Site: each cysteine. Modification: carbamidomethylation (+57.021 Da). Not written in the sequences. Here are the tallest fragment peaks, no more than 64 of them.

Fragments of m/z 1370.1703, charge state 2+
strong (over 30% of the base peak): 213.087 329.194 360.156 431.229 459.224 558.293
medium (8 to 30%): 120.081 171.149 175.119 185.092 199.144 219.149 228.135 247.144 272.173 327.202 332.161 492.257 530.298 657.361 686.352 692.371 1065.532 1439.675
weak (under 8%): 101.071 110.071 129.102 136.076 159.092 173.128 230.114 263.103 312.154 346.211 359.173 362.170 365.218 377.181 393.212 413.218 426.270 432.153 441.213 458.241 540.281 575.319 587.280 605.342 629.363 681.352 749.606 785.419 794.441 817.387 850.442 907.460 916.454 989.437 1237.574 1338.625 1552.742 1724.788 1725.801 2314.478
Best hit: VVPDFVVQMGDITTGDGTGGTSIYGPR [secure, 99%]
Modifications: none
Order not shown by the fragments: P3-F5, V7-M9, G10-D11, G15-D16, G17-T18, G20-T21
Assigned peaks: 175.119 (y1 +R) | 272.173 (y2 +P) | 329.194 (y3 +G) | 492.257 (y4 +Y) | 605.342 (y5 +I) | 692.371 (y6 +S) | 850.442 (y8 +GT) | 907.460 (y9 +G) | 1065.532 (y11 +GT) | 1237.574 (y13 +GD) | 1338.625 (y14 +T) | 1439.675 (y15 +T) | 1552.742 (y16 +I) | 1724.788 (y18 +GD) | 199.144 (b2 +VV) | 558.293 (b5 +PDF) | 657.361 (b6 +V) | 393.212 (b4-H2O) | 540.281 (b5-H2O) | 171.149 (a2) | 530.298 (a5) | 629.363 (a6) | 312.154 (int VPD) | 327.202 (int VVQ) | 346.211 (int FVV) | 359.173 (int VQM) | 360.156 (int PDF) | 362.170 (int DFV) | 431.229 (int IYGP) | 432.153 (int QMGD) | 458.241 (int VVQM) | 459.224 (int VPDF) | 686.352 (int PDFVVQ) | 101.071 (Q immonium) | 120.081 (F immonium) | 136.076 (Y immonium) | 1725.801 (y18 13C)

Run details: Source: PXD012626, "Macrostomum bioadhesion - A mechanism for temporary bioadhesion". Source species: Macrostomum lignano. Sample details: strain: DV1. Proteins were cut into peptides with trypsin. The fragmentation method was HCD, and the measurements were made on Q Exactive.